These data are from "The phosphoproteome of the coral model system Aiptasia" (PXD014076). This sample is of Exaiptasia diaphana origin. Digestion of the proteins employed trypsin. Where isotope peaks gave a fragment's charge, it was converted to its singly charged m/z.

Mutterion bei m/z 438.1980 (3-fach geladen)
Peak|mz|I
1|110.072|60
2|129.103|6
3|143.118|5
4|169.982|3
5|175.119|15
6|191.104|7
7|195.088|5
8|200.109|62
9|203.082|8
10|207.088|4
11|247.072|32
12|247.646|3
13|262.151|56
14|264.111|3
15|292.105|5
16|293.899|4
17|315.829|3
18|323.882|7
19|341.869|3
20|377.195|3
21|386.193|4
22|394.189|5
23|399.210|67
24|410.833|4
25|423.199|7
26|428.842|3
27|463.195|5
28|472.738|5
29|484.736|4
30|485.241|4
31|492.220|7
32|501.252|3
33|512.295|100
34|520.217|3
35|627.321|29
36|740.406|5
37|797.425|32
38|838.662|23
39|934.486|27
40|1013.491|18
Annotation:
512.30,y4
399.21,y3
200.11,y3++
110.07,imm H
262.15,y2
797.43,y7
627.32,y5
934.49,y8
175.12,y1
423.20,int(HGID)
191.10,y3-H2O++
195.09,int(HG)
740.41,y6
247.65,y4-H2O++
Rank 1: NPS(ph)HGIDLHSR (confidence 99%)
PTMs: phosphorylation on S3
Elemental formula: C51H82N19O20P
Theoretical neutral mass: 1311.5721 Da
Explained intensity: 74%
Bonds covered: 8 of 10
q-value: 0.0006
Organism: Exaiptasia diaphana
Neutral mass: 1311.572 Da